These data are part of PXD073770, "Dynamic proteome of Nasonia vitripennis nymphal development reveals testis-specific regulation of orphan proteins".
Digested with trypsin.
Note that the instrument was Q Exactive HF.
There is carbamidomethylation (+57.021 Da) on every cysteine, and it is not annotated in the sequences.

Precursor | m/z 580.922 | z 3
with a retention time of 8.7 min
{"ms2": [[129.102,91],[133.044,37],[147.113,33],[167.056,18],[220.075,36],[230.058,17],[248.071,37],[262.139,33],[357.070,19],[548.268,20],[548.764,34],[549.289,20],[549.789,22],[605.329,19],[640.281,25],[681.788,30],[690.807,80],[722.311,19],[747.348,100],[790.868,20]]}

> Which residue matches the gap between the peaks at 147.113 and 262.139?
Here the gap is 115.026, a match for aspartate (D) with its residue mass of 115.027.

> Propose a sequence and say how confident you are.
- CSITGQEDKGCKDDK (firm)

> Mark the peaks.
129.10: y1-18
133.04: a1
147.11: y1
220.08: a2
230.06: b2-18
248.07: b2
262.14: y2
640.28: y11(2+)
690.81: y12(2+)
722.31: y6
747.35: y13(2+)
790.87: y14(2+)

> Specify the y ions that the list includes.
y1, y2, y6, y11, y12, y13 and y14.

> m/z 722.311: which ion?
The peak at m/z 722.311 is assigned to y6, which represents the last 6 residues (GCKDDK), charge 1+.